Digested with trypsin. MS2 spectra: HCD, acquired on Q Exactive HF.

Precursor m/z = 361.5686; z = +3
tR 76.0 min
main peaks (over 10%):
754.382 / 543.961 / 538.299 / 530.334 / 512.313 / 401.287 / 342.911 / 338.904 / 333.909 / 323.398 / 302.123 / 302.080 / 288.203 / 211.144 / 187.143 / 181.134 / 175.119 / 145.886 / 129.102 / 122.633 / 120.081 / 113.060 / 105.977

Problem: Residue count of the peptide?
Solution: The peptide has 9 residues.

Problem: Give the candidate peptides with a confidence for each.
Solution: KIPLTELIR (confident)

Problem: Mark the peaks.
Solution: 401.287 (y3+), 530.334 (y4+), 175.119 (y1+), 288.203 (y2+), 512.313 (y4-H2O+), 211.144 (internal IP)